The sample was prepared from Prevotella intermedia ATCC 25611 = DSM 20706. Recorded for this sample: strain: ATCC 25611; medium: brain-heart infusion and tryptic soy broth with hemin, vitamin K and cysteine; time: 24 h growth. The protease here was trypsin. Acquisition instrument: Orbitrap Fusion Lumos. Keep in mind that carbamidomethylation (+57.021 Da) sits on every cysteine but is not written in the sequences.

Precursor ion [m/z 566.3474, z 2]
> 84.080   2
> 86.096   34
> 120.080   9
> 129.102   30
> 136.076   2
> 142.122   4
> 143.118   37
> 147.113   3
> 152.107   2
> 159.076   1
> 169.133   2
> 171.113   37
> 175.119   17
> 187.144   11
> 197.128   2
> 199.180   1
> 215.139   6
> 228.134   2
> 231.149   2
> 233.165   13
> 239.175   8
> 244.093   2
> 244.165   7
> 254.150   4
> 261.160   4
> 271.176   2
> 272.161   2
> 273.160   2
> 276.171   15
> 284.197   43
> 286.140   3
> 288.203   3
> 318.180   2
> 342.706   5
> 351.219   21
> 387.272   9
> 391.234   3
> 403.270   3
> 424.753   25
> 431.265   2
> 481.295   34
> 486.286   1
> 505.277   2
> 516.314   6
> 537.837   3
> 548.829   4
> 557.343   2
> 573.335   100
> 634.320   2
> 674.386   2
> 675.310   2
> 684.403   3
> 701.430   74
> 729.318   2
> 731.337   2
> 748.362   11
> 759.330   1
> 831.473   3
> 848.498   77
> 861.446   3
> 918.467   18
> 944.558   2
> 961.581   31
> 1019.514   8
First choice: GILFKGEVIR
Confidence: 99%
Modified residues: none
Molecular formula: C53H90N14O13
Error: -0.8 ppm
Matched intensity: 80%
Bond coverage: 9 of 9
Source protein: Large ribosomal subunit protein uL6 (rplF, A0A2A6EDS4)
Species: Prevotella intermedia
Explained peaks:
175.119: y1
288.203: y2
387.272: y3
516.314: y4
573.335: y5
701.430: y6
351.219: y6++
848.498: y7
424.753: y7++
961.581: y8
481.295: y8++
537.837: y9++
171.113: b2
284.197: b3
431.265: b4
271.176: y2-NH3
684.403: y6-NH3
342.706: y6-NH3++
831.473: y7-NH3
944.558: y8-NH3
143.118: a2
403.270: a4
557.343: p-H2O++
233.165: internal-LF-CO
261.160: internal-LF
276.171: internal-FK
286.140: internal-GEV
84.080: immonium K-NH3
86.096: immonium L/I
120.080: immonium F